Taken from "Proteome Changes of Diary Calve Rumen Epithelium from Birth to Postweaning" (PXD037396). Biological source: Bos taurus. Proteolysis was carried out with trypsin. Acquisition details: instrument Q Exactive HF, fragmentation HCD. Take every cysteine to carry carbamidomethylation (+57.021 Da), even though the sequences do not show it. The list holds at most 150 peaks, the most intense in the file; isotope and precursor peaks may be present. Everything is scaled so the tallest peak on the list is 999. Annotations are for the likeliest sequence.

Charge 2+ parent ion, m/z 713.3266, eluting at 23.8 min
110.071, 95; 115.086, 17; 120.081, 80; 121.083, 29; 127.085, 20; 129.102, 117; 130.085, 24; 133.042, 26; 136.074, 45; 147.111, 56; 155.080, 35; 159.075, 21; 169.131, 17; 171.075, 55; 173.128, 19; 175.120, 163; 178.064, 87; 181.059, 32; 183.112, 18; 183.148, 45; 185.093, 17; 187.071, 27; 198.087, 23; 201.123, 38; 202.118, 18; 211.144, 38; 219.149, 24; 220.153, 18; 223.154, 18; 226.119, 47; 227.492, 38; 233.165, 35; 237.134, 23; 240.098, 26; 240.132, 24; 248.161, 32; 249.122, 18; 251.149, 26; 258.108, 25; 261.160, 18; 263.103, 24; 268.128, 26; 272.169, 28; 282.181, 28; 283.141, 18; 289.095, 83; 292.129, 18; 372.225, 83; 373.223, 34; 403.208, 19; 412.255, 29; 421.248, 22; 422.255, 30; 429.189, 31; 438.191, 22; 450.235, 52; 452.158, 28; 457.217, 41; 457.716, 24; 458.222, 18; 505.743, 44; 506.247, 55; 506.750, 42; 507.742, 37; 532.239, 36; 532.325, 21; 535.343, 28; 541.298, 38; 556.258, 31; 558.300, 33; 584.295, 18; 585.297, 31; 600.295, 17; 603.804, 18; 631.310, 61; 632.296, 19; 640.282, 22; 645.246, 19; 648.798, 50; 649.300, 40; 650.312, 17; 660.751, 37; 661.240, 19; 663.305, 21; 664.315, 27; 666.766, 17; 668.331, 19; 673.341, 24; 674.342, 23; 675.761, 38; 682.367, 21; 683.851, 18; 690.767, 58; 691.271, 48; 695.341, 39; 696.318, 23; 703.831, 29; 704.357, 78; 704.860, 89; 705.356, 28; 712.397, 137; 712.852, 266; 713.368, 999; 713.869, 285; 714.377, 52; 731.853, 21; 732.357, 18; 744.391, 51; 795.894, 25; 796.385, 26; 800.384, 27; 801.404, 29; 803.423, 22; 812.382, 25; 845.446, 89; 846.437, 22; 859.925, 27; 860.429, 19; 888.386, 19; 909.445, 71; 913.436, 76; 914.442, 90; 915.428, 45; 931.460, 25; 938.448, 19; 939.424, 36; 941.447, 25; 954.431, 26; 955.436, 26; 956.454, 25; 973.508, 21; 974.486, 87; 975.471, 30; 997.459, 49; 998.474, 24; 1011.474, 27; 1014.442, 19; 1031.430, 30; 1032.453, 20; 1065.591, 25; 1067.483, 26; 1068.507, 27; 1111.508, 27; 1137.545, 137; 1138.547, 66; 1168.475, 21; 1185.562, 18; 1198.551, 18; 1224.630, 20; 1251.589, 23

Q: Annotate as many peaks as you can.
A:
y1 +R	175.120
y3 +NN	403.208
y4 +E	532.239
y5 +V	631.310
y6 +L	744.391
y7 +T	845.446
y8 +E	974.486
y9 +Y	1137.545
b2 +CQ	289.095
b3 +Y	452.158
a1	133.042
imm Y	136.074
y9 isotope	1138.547

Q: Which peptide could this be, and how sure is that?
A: CQYETLVENNR [firm, 99%]